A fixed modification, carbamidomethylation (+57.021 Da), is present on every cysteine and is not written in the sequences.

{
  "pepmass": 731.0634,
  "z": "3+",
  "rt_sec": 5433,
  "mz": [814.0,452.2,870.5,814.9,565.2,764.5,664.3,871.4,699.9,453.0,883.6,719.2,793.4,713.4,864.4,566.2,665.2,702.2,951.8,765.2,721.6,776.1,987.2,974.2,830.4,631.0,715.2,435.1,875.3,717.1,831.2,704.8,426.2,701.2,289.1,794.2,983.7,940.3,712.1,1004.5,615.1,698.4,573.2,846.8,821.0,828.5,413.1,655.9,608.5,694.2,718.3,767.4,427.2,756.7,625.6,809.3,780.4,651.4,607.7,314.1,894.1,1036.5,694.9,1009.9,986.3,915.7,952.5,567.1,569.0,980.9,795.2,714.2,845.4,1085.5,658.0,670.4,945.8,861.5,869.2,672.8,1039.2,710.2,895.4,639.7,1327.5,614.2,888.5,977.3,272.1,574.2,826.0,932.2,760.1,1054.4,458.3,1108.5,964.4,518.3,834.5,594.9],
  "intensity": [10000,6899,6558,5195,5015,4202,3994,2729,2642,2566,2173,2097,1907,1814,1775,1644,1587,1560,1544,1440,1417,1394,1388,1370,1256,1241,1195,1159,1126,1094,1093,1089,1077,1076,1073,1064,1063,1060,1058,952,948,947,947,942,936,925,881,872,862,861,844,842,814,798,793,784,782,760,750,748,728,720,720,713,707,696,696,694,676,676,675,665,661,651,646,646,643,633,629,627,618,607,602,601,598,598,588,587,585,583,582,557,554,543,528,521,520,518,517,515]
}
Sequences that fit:
1. LAQIFEGAGVVEIAEVIYNR (almost certain)
Chemical formula: C100H159N25O30
Theoretical neutral mass: 2190.1685 Da
Error: -0.0 ppm
Bonds covered: 15 of 19
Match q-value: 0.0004
Fragment ions:
272.1 → y2-17
289.1 → y2
426.2 → b4
435.1 → y3-17
452.2 → y3
453.0 → y3+i
565.2 → y4
566.2 → y4+i
573.2 → b5
664.3 → y5
665.2 → y5+i
699.9 → b14^2
702.2 → b6
717.1 → y13^2
764.5 → b15^2
793.4 → y6
794.2 → y6+i
814.0 → b16^2
830.4 → b8
864.4 → y7
870.5 → b17^2
883.6 → y16^2
940.3 → y17^2
977.3 → y8
1004.5 → y18^2
1085.5 → b11

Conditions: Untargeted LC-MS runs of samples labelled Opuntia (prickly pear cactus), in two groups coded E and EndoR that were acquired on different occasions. The peptides result from digestion with trypsin. Method used for fragmentation: CID. The fragment scans are low resolution (about ±0.5 m/z).